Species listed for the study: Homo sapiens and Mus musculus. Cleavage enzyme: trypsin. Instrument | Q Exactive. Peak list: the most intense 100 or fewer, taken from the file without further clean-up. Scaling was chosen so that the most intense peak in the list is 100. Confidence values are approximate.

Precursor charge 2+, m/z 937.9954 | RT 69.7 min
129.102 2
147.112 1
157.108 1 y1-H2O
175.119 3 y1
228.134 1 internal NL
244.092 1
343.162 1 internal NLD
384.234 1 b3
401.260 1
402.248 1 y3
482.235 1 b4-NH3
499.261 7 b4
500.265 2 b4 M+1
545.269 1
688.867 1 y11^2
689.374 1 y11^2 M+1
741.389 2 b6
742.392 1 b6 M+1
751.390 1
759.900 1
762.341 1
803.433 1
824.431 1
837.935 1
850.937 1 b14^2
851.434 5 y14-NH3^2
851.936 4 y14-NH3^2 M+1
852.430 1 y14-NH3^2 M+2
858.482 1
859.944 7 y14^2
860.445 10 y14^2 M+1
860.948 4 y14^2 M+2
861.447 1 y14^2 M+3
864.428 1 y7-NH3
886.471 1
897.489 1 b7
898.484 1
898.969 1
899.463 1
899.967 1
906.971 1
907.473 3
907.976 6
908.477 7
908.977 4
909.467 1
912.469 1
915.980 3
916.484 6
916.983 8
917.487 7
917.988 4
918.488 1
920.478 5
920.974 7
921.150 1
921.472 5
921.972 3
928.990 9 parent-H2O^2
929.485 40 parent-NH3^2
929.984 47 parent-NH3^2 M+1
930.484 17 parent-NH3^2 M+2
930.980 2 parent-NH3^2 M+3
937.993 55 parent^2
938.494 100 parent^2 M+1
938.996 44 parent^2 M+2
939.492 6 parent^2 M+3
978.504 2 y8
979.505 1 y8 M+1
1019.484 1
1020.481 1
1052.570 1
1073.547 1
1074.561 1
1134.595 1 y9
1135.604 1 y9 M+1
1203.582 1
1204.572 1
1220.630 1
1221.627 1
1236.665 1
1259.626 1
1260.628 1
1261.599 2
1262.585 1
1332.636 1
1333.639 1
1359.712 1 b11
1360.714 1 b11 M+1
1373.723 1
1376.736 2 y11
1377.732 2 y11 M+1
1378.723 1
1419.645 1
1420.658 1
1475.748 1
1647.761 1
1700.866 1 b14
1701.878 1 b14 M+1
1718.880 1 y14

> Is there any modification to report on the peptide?
Negative.

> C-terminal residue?
Arginine, R.

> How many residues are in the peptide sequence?
Residues: 15.

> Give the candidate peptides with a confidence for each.
RNLDIERPTYTNLNR (confidence 0.99)